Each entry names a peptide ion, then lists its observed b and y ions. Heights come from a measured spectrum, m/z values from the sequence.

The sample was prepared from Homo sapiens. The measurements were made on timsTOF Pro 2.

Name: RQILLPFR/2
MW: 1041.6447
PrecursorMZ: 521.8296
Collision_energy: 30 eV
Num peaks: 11
285.167 30 b2+
398.251 79 b3+
419.240 65 y3+
511.335 77 b4+
532.324 48 y4+
624.419 100 b5+
645.408 78 y5+
721.472 49 b6+
758.492 27 y6+
868.540 42 b7+
886.551 94 y7+

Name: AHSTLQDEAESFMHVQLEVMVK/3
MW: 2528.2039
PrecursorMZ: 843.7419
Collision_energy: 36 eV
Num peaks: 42
209.103 72 b2+
246.181 75 y2+
296.135 48 b3+
377.222 58 y3+
397.183 48 b4+
476.290 39 y4+
477.220 68 b9++
510.267 69 b5+
541.741 90 b10++
541.805 68 y9++
605.333 32 y5+
607.325 66 y10++
638.326 66 b6+
680.859 75 y11++
718.417 30 y6+
724.375 68 y12++
753.353 34 b7+
792.841 70 b14++
842.375 14 b15++
846.475 14 y7+
882.395 14 b8+
888.937 62 y15++
906.404 32 b16++
945.544 54 y8+
946.450 86 y16++
953.432 65 b9+
962.947 35 b17++
1010.479 68 y17++
1027.468 30 b18++
1067.021 41 y18++
1077.002 14 b19++
1082.603 62 y9+
1117.545 69 y19++
1142.522 14 b20++
1161.061 100 y20++
1169.507 15 b11+
1192.057 35 b21++
1213.643 77 y10+
1316.575 30 b12+
1447.616 63 b13+
1447.744 51 y12+
1576.786 14 y13+

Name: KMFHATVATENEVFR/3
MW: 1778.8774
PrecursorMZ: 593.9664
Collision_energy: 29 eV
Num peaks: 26
308.157 22 b5++
322.187 16 y2+
358.681 22 b6++
408.215 33 b7++
421.256 21 y3+
443.734 15 b8++
447.719 15 y7++
494.258 15 b9++
544.270 20 b4+
550.298 37 y4+
558.779 28 b10++
615.307 23 b5+
615.800 27 b11++
664.341 100 y5+
687.344 28 y12++
716.355 6 b6+
793.384 48 y6+
815.423 6 b7+
826.398 14 y14++
886.460 7 b8+
894.432 31 y7+
965.469 37 y8+
987.508 12 b9+
1064.537 16 y9+
1116.551 6 b10+
1165.585 7 y10+